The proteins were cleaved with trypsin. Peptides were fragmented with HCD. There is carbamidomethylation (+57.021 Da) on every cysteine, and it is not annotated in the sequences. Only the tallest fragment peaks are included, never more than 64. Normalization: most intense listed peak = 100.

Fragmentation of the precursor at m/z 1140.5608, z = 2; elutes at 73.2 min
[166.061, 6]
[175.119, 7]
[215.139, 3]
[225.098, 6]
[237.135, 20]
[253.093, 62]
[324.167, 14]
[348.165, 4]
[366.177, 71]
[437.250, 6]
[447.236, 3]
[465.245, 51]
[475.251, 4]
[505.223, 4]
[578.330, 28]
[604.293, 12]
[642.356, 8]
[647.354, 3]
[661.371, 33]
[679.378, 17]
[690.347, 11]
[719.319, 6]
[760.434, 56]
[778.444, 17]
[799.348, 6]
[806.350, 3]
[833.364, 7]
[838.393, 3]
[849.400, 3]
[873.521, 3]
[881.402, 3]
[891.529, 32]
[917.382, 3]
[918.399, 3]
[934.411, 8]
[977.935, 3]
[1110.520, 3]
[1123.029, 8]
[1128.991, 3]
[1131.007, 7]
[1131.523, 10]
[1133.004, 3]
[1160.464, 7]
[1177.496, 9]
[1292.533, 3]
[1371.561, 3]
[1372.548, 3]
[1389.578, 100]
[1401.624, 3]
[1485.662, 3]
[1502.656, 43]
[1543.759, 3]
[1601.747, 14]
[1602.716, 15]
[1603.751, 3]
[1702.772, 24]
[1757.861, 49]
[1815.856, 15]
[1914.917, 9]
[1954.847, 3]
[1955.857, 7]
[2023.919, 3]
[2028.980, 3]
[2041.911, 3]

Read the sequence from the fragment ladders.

Precursor m/z = 1140.5608, charge = 2+, neutral mass = 2279.107 Da.

Starting from water plus a proton (19.018), the y series reads from the C-terminus:
y(n) 475.251: +456.233 = a gap that this step does not resolve
y(n) 604.293: +129.042 = E
y(n) 719.319: +115.026 = D
y(n) 806.350: +87.031 = S
y(n) 934.411: +128.061 = Q
y(n) 1177.496: +243.085 = possibly D + Q, or E + N, or G + W
y(n) 1292.533: +115.037 = D
y(n) 1389.578: +97.045 = P
y(n) 1502.656: +113.078 = L/I
y(n) 1702.772: +200.116 = possibly L/I + S, or T + V
y(n) 1815.856: +113.084 = L/I
y(n) 1914.917: +99.061 = V
Subtracting the last y ion from MH+: 365.20 = a gap that this step does not resolve

From a start of one proton (1.007), the b ions read from the N-terminal end:
b2 253.093: +252.086 = possibly D + H
b3 366.177: +113.084 = L/I
b4 465.245: +99.068 = V
b5 578.330: +113.085 = L/I
b6 679.378: +101.048 = T
b7 778.444: +99.066 = V
b8 891.529: +113.085 = L/I

What the steps support is [252.086]LVLTVLPD[243.085]QSDE[456.233]; they leave the rest open. Mass does not tell L from I, so L stands for either.

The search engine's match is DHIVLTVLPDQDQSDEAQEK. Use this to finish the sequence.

Gap 252.086 -> DH (252.086)
Gap 243.085 -> QD (243.086)
Gap 456.233 -> AQEK (456.233)
Peptide mass: 2279.092 Da (calculated).

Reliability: probable
Matched peaks:
ion	m/z
LT internal	215.139
a2	225.098
b2	253.093
b3-H2O	348.165
b3	366.177
a4	437.250
b4-H2O	447.236
b4	465.245
y4	475.251
b5	578.330
y5	604.293
b6-H2O	661.371
b6	679.378
y6	719.319
b7-H2O	760.434
b7	778.444
y7	806.350
b8-H2O	873.521
b8	891.529
y8-NH3	917.382
y8	934.411
y10-NH3	1160.464
y10	1177.496
y11	1292.533
y12-H2O	1371.561
y12-NH3	1372.548
y12	1389.578
y13	1502.656
y15	1702.772
y16	1815.856
y17	1914.917